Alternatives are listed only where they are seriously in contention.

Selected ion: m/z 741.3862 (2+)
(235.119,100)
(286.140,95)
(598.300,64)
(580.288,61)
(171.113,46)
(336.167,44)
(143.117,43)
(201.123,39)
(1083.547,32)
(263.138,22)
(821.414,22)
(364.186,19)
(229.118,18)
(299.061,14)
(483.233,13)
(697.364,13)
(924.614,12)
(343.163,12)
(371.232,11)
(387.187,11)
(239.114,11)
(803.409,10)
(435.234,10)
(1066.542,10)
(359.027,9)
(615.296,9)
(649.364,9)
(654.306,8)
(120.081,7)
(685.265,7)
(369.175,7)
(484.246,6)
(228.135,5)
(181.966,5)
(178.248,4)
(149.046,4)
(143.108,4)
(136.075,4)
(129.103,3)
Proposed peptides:
  GIDIGDTIVPHTPF [99%]
Mods: none
Chemical formula: C68H104N16O21
Calculated mass: 1480.7562 Da
Explained intensity: 80%
Backbone bonds with an ion: 7 of 13
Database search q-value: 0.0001
Specificity: one end was not made by the enzyme
Order not shown by the fragments: G1-I2, G5-I8, P10-H11, P13-F14
Identified fragments: y(2) 263.14, y(3) 364.19, y(5) 598.30, y(6) 697.36, y(10) 1083.55, b(2) 171.11, b(3) 286.14, y(4)-H2O 483.23, y(5)-H2O 580.29, b(7)-H2O 654.31, a(2) 143.12, int(ID-CO) 201.12, int(ID) 229.12, int(PH) 235.12, int(HT) 239.11, int(PHT) 336.17, int(IGDT) 387.19, int(VPHT) 435.23, imm. F 120.08

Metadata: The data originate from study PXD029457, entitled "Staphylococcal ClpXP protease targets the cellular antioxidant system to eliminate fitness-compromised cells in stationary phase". Organism of origin: Staphylococcus aureus. Protease: trypsin. Data acquired on Orbitrap Fusion Lumos.